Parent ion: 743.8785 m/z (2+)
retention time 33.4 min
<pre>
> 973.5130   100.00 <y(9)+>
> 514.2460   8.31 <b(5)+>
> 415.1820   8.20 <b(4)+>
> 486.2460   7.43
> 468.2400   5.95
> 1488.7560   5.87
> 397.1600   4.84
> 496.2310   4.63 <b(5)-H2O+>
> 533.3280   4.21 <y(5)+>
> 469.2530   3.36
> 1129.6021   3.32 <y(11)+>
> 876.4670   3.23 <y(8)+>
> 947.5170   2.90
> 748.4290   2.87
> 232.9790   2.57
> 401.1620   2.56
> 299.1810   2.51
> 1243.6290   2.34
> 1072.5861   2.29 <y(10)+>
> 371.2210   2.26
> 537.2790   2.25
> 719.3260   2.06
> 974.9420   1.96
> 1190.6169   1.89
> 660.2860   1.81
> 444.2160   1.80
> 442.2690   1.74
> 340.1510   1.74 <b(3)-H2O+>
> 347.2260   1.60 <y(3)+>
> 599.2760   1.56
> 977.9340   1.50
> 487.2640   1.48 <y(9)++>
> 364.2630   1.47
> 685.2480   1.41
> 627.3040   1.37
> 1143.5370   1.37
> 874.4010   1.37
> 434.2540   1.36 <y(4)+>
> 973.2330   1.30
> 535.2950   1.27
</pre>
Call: ELDGVPEDVVSSLK
How sure: 0.99
Formula: C64H107N15O25 | Share of listed intensity explained: 66% | Backbone bonds with an ion: 7 of 13 | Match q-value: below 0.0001 | Measured neutral mass: 1485.742 Da | Order not shown by the fragments: E1-D3, E7-V9, S12-K14

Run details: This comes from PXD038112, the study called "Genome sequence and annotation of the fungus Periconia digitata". The sample was obtained from Periconia digitata. Conditions of this sample: strain: Y3 (CNCM I-4278); material: mycelium. Protease for the digest: trypsin. Acquired on timsTOF Pro.